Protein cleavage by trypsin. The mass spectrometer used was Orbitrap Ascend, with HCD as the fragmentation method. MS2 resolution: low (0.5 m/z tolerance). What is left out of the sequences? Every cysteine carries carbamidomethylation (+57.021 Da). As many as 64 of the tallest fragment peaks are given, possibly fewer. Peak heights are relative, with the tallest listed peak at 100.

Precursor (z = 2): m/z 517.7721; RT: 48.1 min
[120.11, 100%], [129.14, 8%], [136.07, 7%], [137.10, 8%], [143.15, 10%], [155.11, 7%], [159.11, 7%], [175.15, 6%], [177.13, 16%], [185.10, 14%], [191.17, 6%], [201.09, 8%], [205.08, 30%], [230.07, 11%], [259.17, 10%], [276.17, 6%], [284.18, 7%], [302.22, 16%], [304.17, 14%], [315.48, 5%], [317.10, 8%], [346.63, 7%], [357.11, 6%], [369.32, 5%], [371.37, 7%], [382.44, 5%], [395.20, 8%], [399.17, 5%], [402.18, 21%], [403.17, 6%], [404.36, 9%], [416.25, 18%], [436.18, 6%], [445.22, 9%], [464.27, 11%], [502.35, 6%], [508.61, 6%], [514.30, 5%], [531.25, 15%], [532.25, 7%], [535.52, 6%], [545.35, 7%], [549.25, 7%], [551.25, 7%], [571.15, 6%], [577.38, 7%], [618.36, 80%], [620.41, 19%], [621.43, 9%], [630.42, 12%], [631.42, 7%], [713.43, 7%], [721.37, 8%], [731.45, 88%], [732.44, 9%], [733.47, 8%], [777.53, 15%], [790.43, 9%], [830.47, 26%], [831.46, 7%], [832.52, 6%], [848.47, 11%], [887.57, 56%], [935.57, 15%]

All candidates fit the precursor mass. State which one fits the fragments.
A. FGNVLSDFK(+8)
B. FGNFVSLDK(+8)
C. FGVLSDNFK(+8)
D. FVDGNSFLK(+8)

Answer: C (FGVLSDNFK(+8)). Compare the matched b and y ions: 8 for A, 4 for B, 11 for C and 5 for D.

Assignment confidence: 99%
Identified fragments:
y(1)+ +K(+8): 155.11
y(2)+ +F: 302.22
y(3)+ +N: 416.25
y(4)+ +D: 531.25
y(5)+ +S: 618.36
y(6)+ +L: 731.45
y(7)+ +V: 830.47
y(8)+ +G: 887.57
b(2)+ +FG: 205.08
b(3)+ +V: 304.17
y(1)-H2O+: 137.10
y(2)-H2O+: 284.18
y(4)-NH3+: 514.30
y(6)-H2O+: 713.43
a(2)+: 177.13
a(3)+: 276.17
y(4)+ isotope: 532.25
y(6)+ isotope: 732.44
y(7)+ isotope: 831.46